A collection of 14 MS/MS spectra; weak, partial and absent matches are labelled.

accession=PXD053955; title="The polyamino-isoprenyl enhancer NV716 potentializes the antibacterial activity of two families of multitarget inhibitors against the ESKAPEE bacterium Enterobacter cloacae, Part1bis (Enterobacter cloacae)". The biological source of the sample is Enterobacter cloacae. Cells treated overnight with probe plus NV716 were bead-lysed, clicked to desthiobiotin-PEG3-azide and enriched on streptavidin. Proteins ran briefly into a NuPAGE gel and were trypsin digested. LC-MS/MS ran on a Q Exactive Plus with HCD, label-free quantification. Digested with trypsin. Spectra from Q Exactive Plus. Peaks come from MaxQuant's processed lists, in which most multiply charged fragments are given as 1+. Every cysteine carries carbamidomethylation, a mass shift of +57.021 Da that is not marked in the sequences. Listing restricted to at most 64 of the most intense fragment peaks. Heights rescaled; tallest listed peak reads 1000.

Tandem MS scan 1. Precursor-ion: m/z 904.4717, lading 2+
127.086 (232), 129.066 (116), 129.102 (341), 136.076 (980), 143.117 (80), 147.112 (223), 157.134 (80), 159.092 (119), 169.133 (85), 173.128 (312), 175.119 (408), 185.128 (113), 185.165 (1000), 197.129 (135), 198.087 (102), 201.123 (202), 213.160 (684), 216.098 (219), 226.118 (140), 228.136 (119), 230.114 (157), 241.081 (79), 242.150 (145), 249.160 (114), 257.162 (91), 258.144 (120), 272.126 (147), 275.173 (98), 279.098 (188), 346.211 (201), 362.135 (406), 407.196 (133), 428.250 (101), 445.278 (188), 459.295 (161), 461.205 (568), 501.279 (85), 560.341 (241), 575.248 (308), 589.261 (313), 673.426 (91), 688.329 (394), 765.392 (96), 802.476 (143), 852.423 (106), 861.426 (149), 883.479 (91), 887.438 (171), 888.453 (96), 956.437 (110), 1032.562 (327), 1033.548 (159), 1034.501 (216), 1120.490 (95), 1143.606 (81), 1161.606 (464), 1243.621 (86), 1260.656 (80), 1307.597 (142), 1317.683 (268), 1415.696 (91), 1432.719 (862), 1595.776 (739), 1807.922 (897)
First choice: VIYN[Deamidated]GVEETELTLAQK
Confidence in the match: 0.90
Molecular formula: C80H130N18O29
Calculated mass: 1806.9251 Da
Stretches of unproven order: V1-I2, E8-T9
Explained peaks: a2 at 185.165, imm. Y at 136.076, parent at 1807.922, y13 at 1432.719, y14 at 1595.776, b2 at 213.160, y10 at 1161.606, y1-H2O at 129.102, y9 at 1032.562, y12 at 1317.683, y5 at 560.341, y1 at 147.112, y3 at 346.211, int. YN[Deamidated] at 279.098, y4 at 459.295, int. N[Deamidated]GV at 272.126, y7 at 802.476, y2-NH3 at 258.144, int. LA at 185.128, y2 at 275.173, y13-NH3 at 1415.696, y6 at 673.426, y2-H2O at 257.162, y11-NH3 at 1243.621, y10-H2O at 1143.606, int. LA-CO at 157.134, y11 at 1260.656

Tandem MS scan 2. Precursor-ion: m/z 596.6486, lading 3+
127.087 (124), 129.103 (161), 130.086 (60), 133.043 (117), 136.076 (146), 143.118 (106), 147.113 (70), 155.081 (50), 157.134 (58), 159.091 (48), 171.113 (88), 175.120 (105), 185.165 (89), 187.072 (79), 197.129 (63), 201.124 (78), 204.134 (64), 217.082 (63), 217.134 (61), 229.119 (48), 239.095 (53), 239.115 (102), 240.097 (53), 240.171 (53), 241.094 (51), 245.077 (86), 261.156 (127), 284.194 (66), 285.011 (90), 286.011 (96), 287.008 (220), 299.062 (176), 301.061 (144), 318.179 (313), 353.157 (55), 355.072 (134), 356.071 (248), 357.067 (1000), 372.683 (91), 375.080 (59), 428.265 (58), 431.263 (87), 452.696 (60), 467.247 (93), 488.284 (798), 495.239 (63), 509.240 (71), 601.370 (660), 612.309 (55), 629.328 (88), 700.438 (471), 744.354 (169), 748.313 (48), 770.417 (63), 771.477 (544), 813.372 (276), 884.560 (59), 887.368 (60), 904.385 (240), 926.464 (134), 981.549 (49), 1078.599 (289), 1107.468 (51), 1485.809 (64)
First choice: K[Carbamyl]LADSADCLAVLGIGGGK
Confidence in the match: 0.50
Also possible: [Carbamyl]-KLADSADCLAVLGIGGGK 0.30
Too few site-determining ions to place the modification firmly.
Explained peaks for the first candidate: y6 at 488.284, y7 at 601.370, y9 at 771.477, y8 at 700.438, y4 at 318.179, b8 at 904.385, b7 at 744.354, y1-H2O at 129.103, y3 at 261.156, imm. C(cam) at 133.043, int. AV-CO at 143.118, b7^2 at 372.683, b6 at 629.328, int. AV at 171.113, y5 at 431.263, int. AD at 187.072, b9^2 at 509.240, y1 at 147.113, int. LAV at 284.194, y2 at 204.134, y1-NH3 at 130.086, b8-NH3 at 887.368, b8^2 at 452.696, y10 at 884.560, b6-NH3 at 612.309

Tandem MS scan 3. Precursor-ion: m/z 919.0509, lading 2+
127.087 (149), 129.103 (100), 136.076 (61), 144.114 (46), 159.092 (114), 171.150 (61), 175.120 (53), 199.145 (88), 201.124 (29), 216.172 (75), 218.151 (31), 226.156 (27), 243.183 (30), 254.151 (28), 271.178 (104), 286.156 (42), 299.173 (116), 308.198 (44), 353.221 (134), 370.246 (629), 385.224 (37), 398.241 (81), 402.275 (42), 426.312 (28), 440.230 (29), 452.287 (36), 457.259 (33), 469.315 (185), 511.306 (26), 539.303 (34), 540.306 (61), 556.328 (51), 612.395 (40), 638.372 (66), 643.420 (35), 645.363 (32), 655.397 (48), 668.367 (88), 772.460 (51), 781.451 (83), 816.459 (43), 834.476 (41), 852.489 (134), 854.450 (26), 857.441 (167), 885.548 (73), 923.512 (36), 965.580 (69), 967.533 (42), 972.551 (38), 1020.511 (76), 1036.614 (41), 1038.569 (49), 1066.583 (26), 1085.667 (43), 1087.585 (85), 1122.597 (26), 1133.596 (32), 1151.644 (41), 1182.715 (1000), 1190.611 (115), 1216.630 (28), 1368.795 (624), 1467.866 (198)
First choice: VVK[Carbamyl]VWPSILEQIAIAK
Confidence in the match: 0.90
Molecular formula: C87H145N21O22
Calculated mass: 1836.0873 Da
Stretches of unproven order: S7-I8, Q11-I12, A13-I14, A15-K16
Explained peaks: y11 at 1182.715, b3 at 370.246, y12 at 1368.795, y13 at 1467.866, b4 at 469.315, b3-NH3 at 353.221, imm. W at 159.092, int. VK[Carbamyl] at 271.178, y1-H2O at 129.103, int. PSILEQ at 668.367, b2 at 199.145, y8 at 885.548, b5-NH3 at 638.372, a2 at 171.150, int. PSILE at 540.306, int. VK[Carbamyl]VW at 556.328, y7 at 772.460, b5 at 655.397, y10 at 1085.667, y4 at 402.275, int. VW at 286.156, b4-NH3 at 452.287, y6 at 643.420, int. K[Carbamyl]VW at 457.259, y2 at 218.151, int. VK[Carbamyl]-CO at 243.183, y2-NH3 at 201.124

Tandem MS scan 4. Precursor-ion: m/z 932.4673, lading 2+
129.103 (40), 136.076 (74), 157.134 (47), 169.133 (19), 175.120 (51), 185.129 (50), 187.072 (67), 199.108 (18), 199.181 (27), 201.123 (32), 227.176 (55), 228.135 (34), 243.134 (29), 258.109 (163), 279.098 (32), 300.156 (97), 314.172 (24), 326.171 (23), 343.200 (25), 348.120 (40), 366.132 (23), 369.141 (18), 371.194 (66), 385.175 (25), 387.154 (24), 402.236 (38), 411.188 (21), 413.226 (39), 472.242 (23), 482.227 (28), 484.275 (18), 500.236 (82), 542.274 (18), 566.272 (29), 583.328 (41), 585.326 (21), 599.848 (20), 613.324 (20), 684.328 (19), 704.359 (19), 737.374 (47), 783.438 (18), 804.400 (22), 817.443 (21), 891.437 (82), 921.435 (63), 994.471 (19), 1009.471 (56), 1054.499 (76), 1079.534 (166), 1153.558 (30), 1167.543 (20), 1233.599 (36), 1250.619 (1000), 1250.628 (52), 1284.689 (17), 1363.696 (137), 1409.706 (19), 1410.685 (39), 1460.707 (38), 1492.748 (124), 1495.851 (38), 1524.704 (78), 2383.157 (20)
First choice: GEAIELPVYSYVEHTR via the M+1 peak
Confidence in the match: 0.99
Molecular formula: C84H127N21O27
Calculated mass: 1861.9210 Da
Stretches of unproven order: G1-E2, Y11-V12, H14-T15
Explained peaks: y10 at 1250.619, b3 at 258.109, y11 at 1363.696, y12 at 1492.748, b5 at 500.236, y7 at 891.437, y8 at 1054.499, imm. Y at 136.076, b2 at 187.072, b4 at 371.194, y1 at 175.120, int. AI at 185.129, int. AI-CO at 157.134, y3 at 413.226, y10-NH3 at 1233.599, y9 at 1153.558, int. IE at 243.134, b5-H2O at 482.227, a4 at 343.200, int. EAI at 314.172, a5 at 472.242, y6 at 804.400, a6 at 585.326, b6 at 613.324, y4 at 542.274

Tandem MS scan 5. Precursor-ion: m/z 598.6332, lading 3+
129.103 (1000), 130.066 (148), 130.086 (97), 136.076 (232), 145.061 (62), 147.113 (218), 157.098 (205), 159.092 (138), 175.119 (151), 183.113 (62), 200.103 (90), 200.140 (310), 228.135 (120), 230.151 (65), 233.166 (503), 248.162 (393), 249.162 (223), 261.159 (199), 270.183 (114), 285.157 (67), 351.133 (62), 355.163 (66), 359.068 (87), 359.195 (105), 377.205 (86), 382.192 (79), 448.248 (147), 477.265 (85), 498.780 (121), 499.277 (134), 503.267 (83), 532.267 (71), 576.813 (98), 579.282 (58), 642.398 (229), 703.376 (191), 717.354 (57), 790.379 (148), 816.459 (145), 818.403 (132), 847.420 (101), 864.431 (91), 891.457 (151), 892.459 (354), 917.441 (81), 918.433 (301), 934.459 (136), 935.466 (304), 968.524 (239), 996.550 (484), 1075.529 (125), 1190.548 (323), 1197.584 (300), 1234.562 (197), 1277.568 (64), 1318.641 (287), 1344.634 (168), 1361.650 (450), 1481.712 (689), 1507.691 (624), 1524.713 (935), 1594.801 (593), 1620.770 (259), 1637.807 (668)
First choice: GVIYK[Carbamyl]DREPNMAETK
Confidence in the match: 0.85
Molecular formula: C76H124N22O26S
Calculated mass: 1792.8778 Da
Stretches of unproven order: G1-V2, R7-E8, P9-N10
Explained peaks: a2 at 129.103, y12 at 1524.713, y13 at 1637.807, y12-NH3 at 1507.691, y11 at 1361.650, y2 at 248.162, y10 at 1190.548, y13-NH3 at 1620.770, imm. Y at 136.076, y1 at 147.113, b2 at 157.098, y11-NH3 at 1344.634, y7 at 790.379, y4 at 448.248, y9 at 1075.529, b3 at 270.183, y3-H2O at 359.195, y1-NH3 at 130.086, y3 at 377.205, y2-H2O at 230.151, y5 at 579.282

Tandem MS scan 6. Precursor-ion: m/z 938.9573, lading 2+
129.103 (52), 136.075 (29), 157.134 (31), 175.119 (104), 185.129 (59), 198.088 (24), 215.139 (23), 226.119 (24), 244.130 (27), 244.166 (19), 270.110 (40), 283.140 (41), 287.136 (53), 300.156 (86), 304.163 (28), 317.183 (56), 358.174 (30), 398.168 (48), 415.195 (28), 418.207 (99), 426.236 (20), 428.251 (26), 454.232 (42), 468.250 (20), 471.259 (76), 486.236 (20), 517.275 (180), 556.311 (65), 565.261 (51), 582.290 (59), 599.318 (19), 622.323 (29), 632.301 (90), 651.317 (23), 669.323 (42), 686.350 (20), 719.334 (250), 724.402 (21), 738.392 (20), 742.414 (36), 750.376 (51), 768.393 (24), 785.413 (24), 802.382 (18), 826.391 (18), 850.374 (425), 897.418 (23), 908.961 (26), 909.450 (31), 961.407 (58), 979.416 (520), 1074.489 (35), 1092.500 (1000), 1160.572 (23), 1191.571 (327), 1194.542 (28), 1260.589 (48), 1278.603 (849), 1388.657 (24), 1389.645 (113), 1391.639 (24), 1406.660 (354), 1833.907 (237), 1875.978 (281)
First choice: LADK[Carbamyl]QSVLEMSDVNER
Confidence in the match: 0.90
Molecular formula: C76H129N23O30S
Calculated mass: 1875.8996 Da
Stretches of unproven order: L1-A2
Explained peaks: y9 at 1092.500, y11 at 1278.603, y8 at 979.416, y7 at 850.374, y12 at 1406.660, y10 at 1191.571, y6 at 719.334, y4 at 517.275, y12-NH3 at 1389.645, y1 at 175.119, y3 at 418.207, y5 at 632.301, b3 at 300.156, b4 at 471.259, b5-NH3 at 582.290, b2 at 185.129, y8-H2O at 961.407, y2-NH3 at 287.136, y11-H2O at 1260.589, b6-NH3 at 669.323, b4-NH3 at 454.232, y9-H2O at 1074.489, a2 at 157.134, int. ADK[Carbamyl] at 358.174, int. DK[Carbamyl]Q at 415.195, y2 at 304.163, int. QSVL at 428.251, b7-NH3 at 768.393, y12-H2O at 1388.657, b7 at 785.413, b6 at 686.350, int. ADK[Carbamyl]Q at 486.236, b5 at 599.318

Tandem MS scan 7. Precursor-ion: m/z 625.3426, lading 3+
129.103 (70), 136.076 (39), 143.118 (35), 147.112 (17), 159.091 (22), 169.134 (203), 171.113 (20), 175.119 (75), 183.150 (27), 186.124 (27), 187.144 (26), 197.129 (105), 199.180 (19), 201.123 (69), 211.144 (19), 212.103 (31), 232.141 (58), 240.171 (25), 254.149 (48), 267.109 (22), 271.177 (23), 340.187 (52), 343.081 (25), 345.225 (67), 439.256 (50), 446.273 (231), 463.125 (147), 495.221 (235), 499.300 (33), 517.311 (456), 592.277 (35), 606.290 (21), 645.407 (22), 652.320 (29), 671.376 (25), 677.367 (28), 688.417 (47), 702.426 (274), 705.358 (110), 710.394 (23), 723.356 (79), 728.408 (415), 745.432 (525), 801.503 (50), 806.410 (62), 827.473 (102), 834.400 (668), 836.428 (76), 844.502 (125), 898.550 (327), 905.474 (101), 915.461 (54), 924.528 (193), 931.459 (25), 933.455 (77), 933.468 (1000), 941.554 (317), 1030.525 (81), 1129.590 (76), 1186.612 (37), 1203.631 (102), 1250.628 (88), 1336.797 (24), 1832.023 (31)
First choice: DLEHPIEVPVGK[Carbamyl]ATLGR
Confidence in the match: 0.90
Molecular formula: C82H136N24O26
Calculated mass: 1873.0058 Da
Stretches of unproven order: D1-H4
Explained peaks: b8 at 933.468, b7 at 834.400, y7 at 745.432, y5 at 517.311, y7-NH3 at 728.408, y9 at 941.554, b4 at 495.221, y4 at 446.273, int. VP-CO at 169.134, y9-NH3 at 924.528, y8 at 844.502, b6 at 705.358, int. VP at 197.129, y8-NH3 at 827.473, a8 at 905.474, b9 at 1030.525, b10 at 1129.590, y1 at 175.119, a2 at 201.123, y3 at 345.225, a7 at 806.410, y2 at 232.141, b8-H2O at 915.461, int. PIE at 340.187, int. PIEV at 439.256, int. PVG at 254.149, y6 at 688.417, b11 at 1186.612, int. LG-CO at 143.118, b5 at 592.277, y5-H2O at 499.300, a6 at 677.367, int. PI-CO at 183.150, int. EH at 267.109, int. LG at 171.113, int. PI at 211.144

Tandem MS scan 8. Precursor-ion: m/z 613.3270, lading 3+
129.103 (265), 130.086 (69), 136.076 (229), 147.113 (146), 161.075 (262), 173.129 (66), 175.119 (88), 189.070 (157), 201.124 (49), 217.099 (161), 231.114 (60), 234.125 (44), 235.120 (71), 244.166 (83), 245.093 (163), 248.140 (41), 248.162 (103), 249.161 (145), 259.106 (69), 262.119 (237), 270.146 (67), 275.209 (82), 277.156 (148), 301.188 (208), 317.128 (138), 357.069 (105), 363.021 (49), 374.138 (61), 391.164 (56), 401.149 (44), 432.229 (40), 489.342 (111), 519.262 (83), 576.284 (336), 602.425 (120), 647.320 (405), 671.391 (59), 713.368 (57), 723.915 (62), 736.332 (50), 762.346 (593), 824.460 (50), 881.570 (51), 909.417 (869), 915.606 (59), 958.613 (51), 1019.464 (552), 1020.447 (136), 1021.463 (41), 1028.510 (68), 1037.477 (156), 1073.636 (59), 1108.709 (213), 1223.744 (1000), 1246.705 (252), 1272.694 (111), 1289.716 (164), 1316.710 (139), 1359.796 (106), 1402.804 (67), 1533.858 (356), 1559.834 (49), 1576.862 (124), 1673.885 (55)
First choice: FNSSLSEDGQK[Carbamyl]LTLKK
Confidence in the match: 0.85
Molecular formula: C79H132N22O28
Calculated mass: 1836.9581 Da
Stretches of unproven order: F1-N2, S6-E7, G9-K11, T13-L14
Explained peaks: y1-H2O at 129.103, b2 at 262.119, y11 at 1289.716, b2-NH3 at 245.093, y1 at 147.113, y14 at 1576.862, y5 at 602.425, y11-NH3 at 1272.694, y4 at 489.342, y2 at 275.209, y1-NH3 at 130.086, y12 at 1402.804, y9 at 1073.636, y8 at 958.613, y14-NH3 at 1559.834, a2 at 234.125

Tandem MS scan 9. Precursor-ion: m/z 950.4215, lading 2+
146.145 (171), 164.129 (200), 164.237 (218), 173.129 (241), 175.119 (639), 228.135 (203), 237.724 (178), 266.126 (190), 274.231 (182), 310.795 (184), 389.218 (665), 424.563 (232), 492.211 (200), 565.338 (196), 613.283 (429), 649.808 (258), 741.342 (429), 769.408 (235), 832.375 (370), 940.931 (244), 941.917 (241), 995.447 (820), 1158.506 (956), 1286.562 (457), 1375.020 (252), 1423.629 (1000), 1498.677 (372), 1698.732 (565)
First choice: SLMGSHQYYEQADVDR via the M+1 peak
Confidence in the match: 0.99
Molecular formula: C80H119N23O29S
Calculated mass: 1897.8265 Da
Stretches of unproven order: S1-L2, M3-S5, E10-D13, V14-D15
Explained peaks: y11 at 1423.629, y9 at 1158.506, y8 at 995.447, y3 at 389.218, y1 at 175.119, y14 at 1698.732, y10 at 1286.562, b7 at 741.342, b6 at 613.283, y7 at 832.375, parent-H2O^2 at 940.931, a2 at 173.129, int. YEQA at 492.211, int. HQ at 266.126

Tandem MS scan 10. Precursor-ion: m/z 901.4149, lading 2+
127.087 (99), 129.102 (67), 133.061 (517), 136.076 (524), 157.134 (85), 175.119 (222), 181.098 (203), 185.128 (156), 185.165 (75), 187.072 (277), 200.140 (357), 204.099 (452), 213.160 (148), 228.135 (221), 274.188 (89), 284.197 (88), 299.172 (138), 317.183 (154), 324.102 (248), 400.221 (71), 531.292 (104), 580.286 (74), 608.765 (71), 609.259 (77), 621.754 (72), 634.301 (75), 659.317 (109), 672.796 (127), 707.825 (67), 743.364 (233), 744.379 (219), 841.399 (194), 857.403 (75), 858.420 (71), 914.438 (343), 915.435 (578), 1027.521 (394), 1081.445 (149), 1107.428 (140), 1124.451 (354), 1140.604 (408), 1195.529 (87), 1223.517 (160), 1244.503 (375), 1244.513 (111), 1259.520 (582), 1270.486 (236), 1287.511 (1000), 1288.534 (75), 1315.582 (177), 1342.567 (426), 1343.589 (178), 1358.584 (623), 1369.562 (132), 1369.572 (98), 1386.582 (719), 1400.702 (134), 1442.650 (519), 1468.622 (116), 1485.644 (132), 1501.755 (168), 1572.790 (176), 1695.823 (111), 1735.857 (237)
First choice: YCEK[Carbamyl]EFSHYVVLAN
Confidence in the match: 0.85
Molecular formula: C81H116N20O25S
Calculated mass: 1800.8141 Da
Stretches of unproven order: Y1-C2, E3-H8
Explained peaks: b9 at 1287.511, b10 at 1386.582, a10 at 1358.584, a9 at 1259.520, imm. Y at 136.076, y1 at 133.061, y2 at 204.099, b8 at 1124.451, y2-NH3 at 187.072, b2 at 324.102, b9-NH3 at 1270.486, y3 at 317.183, b8-NH3 at 1107.428, y3-H2O at 299.172, b11 at 1485.644, b10-NH3 at 1369.562, b11-NH3 at 1468.622, int. VLA at 284.197, b9+i at 1288.534

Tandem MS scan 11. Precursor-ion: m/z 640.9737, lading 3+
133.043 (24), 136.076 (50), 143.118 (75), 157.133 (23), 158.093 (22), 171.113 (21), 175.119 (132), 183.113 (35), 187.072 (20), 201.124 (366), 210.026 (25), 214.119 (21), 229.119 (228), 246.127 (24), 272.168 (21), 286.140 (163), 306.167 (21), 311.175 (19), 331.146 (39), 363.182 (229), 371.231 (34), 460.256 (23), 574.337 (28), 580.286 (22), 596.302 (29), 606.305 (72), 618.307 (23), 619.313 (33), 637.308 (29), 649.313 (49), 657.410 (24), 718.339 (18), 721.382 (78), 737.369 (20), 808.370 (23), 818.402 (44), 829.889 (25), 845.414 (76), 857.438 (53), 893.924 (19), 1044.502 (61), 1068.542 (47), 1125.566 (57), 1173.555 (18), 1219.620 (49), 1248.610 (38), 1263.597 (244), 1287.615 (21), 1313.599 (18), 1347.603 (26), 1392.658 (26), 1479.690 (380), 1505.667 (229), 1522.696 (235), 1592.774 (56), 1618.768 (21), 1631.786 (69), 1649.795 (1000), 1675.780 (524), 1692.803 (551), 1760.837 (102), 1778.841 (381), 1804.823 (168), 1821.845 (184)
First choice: no reliable match

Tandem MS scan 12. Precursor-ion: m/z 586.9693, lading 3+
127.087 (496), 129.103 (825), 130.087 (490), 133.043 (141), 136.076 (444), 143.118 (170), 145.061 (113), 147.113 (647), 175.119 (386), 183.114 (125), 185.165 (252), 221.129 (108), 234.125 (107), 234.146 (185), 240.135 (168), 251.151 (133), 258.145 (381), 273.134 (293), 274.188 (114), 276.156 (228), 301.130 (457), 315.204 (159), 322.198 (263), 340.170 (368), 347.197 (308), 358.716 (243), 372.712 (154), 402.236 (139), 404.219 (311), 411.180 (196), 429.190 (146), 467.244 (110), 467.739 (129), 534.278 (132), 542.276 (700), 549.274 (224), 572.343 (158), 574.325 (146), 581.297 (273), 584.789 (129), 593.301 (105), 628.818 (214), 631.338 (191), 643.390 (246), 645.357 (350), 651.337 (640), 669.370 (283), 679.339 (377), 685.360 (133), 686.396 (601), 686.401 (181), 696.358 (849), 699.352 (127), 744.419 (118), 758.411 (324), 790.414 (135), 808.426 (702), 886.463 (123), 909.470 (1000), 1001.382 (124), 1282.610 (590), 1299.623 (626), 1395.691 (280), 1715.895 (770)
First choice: none found

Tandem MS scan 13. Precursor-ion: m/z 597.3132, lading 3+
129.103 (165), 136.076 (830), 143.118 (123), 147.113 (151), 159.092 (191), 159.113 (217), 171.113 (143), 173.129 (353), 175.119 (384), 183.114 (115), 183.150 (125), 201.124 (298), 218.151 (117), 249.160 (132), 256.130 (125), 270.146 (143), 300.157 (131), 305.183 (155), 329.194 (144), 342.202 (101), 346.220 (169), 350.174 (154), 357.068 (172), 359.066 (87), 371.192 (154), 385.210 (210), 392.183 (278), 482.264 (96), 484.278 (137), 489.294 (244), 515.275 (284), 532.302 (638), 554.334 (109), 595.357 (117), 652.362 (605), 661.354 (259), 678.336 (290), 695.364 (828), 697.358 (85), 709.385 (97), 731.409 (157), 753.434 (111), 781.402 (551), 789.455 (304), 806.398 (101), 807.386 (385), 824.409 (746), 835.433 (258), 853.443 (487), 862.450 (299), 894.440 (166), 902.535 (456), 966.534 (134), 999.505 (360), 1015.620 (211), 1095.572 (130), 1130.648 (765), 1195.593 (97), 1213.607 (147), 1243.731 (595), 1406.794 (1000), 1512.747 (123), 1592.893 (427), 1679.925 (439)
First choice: LGVDPLGGSGIEYWK[Carbamyl]R
Confidence in the match: 0.90
Molecular formula: C81H124N22O24
Calculated mass: 1788.9159 Da
Stretches of unproven order: L1-G2, V3-D4, S9-G10
Explained peaks: imm. Y at 136.076, y4 at 695.364, y5 at 824.409, y3 at 532.302, b7 at 652.362, b10 at 853.443, y5-NH3 at 807.386, y1 at 175.119, y4-NH3 at 678.336, y3-NH3 at 515.275, b10-H2O at 835.433, b4 at 385.210, imm. W at 159.092, y2 at 346.220, y2-NH3 at 329.194, b2 at 171.113, b11 at 966.534, int. GIE at 300.157, b12 at 1095.572, a2 at 143.118, y5-H2O at 806.398, y10 at 1195.593, b8 at 709.385, b5 at 482.264

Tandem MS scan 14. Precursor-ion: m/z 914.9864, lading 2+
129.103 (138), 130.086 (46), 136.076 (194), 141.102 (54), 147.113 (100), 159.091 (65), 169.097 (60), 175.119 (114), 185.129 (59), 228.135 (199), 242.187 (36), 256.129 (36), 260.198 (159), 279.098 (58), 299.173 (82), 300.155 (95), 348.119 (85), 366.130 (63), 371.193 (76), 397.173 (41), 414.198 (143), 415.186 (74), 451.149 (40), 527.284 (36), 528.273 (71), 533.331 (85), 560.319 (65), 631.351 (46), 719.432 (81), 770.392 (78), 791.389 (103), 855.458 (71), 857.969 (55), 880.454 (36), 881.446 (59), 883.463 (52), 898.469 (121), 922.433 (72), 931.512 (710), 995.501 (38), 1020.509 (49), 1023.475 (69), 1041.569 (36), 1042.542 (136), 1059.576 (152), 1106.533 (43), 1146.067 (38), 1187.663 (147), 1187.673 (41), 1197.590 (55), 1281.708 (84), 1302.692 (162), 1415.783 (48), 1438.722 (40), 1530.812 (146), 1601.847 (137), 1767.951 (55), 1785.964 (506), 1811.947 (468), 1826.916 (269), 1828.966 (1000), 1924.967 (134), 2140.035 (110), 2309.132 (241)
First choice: [Carbamyl]-AIADLDKQPDSVSSVLK
Confidence in the match: 0.80
Explained peaks: parent at 1828.966, y9 at 931.512, b2 at 228.135, y12 at 1302.692, y2 at 260.198, y10 at 1059.576, y11 at 1187.663, y14 at 1530.812, b4 at 414.198, y1-H2O at 129.103, y15 at 1601.847, y10-NH3 at 1042.542, b8 at 898.469, y1 at 147.113, int. IAD at 300.155, y5 at 533.331, b3 at 299.173, y7 at 719.432, int. ADLD at 415.186, b8-NH3 at 881.446, b11 at 1197.590, y16^2 at 857.969, y13 at 1415.783, y1-NH3 at 130.086, y10-H2O at 1041.569, b8-H2O at 880.454, y2-H2O at 242.187, b5 at 527.284